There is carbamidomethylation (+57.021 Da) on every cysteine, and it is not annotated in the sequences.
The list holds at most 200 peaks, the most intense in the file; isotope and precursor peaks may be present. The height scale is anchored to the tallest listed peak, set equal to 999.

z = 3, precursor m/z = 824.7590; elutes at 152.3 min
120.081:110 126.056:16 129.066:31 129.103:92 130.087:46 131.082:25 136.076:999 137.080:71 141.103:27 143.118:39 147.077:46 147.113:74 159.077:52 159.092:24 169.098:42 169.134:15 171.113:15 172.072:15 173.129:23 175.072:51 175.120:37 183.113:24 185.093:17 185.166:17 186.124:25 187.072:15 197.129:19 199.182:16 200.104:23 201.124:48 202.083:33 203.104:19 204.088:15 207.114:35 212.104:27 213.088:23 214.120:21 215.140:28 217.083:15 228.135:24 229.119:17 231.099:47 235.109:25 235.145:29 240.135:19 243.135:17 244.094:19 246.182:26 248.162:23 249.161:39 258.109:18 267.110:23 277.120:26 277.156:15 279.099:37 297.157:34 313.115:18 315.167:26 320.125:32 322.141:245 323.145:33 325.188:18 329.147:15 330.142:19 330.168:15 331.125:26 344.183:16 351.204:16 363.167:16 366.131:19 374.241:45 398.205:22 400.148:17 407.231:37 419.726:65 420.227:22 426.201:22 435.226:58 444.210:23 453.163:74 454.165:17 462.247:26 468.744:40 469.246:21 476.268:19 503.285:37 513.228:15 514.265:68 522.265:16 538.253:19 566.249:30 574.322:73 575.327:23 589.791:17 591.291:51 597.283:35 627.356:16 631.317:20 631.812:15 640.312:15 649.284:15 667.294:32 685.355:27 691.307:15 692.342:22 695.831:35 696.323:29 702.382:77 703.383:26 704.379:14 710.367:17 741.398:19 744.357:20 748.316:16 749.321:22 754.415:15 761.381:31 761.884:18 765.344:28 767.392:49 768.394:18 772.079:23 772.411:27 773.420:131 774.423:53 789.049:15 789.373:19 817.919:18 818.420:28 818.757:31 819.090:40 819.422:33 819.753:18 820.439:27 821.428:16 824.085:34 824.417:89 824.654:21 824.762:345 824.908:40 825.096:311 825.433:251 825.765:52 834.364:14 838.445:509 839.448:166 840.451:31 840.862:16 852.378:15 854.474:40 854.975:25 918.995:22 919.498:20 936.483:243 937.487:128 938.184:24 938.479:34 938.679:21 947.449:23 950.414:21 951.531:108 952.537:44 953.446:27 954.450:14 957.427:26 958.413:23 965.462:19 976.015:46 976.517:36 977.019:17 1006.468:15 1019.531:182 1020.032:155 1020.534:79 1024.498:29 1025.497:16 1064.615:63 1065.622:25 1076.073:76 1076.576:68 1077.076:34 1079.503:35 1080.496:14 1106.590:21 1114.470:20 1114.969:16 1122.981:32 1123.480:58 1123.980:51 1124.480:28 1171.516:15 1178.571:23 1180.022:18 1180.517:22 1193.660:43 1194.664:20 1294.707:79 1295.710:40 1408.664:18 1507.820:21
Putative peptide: TGYISNESINVTEIIPNIHETK, probability 99%
Chemical formula: C108H174N28O38 | Calculated monoisotopic mass: 2471.2544 Da | Mass error: +0.3 ppm | Cleavages seen: 18 of 21 | Source protein: Titin-like protein (Bmtitin1, Q8T102) | Location: 2195-2216 | Organism: Bombyx mori | Order not fixed by the main ion series: T1-G2, N17-I18, H19-E20
Fragment annotation:
imm Y	136.076
y7	838.445
precursor^3	824.762
precursor^3 isotope	825.096
precursor^3 2nd isotope	825.433
b3	322.141
y18^2	1019.531
y7 isotope	839.448
y18^2 isotope	1020.032
y8	951.531
y1-H2O	129.103
y18^2 2nd isotope	1020.534
y11	1294.707
y19^2	1076.073
y1	147.113
imm Y isotope	137.080
y19^2 isotope	1076.576
y4	514.265
y7^2	419.726
y9	1064.615
b4	435.226
b2	159.077
precursor^3 3rd isotope	825.765
internal PNIHE	591.291
internal IS	201.124
internal TE	231.099
y1-NH3	130.087
y17^2	976.015
y8 isotope	952.537
y10	1193.660
y11 isotope	1295.710
y15^2	854.474
internal YI-CO	249.161
a4	407.231
y17^2 isotope	976.517
b10	1079.503
internal ISN-H2O	297.157
y19^2 2nd isotope	1077.076
b3 isotope	323.145
internal SN	202.083
y7 2nd isotope	840.451
internal EI-CO	215.140
b7	765.344
internal PN	212.104
y7-H2O	820.439
internal SNE	331.125
internal PNIH	462.247
internal ISN	315.167
internal NV-CO	186.124
y15^2 isotope	854.975
y9 isotope	1065.622
a2	131.082
internal IN	228.135
internal IS-H2O	183.113
internal TE-H2O	213.088
internal ISNE	444.210
internal HE	267.110
b9-H2O	947.449
internal IS-CO	173.129
y2	248.162
b11	1178.571
internal PNIHET	692.342
y7^2 isotope	420.227
y16^2	918.995
internal NV	214.120
y13	1507.820
y16^2 isotope	919.498
y10 isotope	1194.664
y8^2	476.268
y6	741.398
internal NE	244.094
b9	965.462
internal TE-CO	203.104
b13	1408.664
internal SNE-H2O	313.115
internal IPN	325.188
internal EI	243.135
y17^2 2nd isotope	977.019
internal TEI	344.183
b7-NH3	748.316
b8	852.378
internal ESI	330.168
y13^2	754.415
internal YI	277.156
internal ES	217.083
b8-H2O	834.364
b10 isotope	1080.496

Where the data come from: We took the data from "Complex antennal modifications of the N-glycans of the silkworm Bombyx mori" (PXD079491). The biological material was derived from Bombyx mori. The sample: extract: HILIC glycopeptide enrichment, trypsin in-solution digest. Protease: trypsin. Setup: Q Exactive HF, HCD.